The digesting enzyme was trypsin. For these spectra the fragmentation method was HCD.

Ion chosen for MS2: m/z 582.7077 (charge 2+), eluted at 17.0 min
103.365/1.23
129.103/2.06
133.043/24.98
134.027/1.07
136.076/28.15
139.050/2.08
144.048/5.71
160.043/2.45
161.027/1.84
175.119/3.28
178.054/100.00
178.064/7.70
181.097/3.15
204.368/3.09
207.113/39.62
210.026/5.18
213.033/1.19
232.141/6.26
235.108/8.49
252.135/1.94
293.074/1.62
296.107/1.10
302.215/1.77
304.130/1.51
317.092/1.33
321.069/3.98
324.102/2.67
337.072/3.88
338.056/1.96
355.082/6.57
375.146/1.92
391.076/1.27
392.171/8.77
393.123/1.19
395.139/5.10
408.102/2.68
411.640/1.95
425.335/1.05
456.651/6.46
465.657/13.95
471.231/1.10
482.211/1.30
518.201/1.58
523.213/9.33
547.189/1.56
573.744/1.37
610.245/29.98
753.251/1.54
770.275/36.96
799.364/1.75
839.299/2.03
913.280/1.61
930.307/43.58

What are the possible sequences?
AYC[Carbamidomethyl]C[Carbamidomethyl]SMC[Carbamidomethyl]GR
Confidence: 0.99
Not ruled out: none

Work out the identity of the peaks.
- imm(C(cam)), 133.043
- imm(Y), 136.076
- y1, 175.119
- a2, 207.113
- y2, 232.141
- b2, 235.108
- int(C[Carbamidomethyl]C[Carbamidomethyl]-CO), 293.074
- int(YC[Carbamidomethyl]-CO), 296.107
- int(C[Carbamidomethyl]C[Carbamidomethyl]), 321.069
- int(YC[Carbamidomethyl]), 324.102
- y3-NH3, 375.146
- y3, 392.171
- b3, 395.139
- int(C[Carbamidomethyl]C[Carbamidomethyl]S), 408.102
- y7-H2O^2, 456.651
- y7^2, 465.657
- y4, 523.213
- y8^2, 547.189
- y5, 610.245
- y6-NH3, 753.251
- y6, 770.275
- y7-NH3, 913.280
- y7, 930.307

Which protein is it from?
Zinc finger protein 362 (ZNF362, Q5T0B9), residues 370 to 378.

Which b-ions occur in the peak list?
b2 and b3.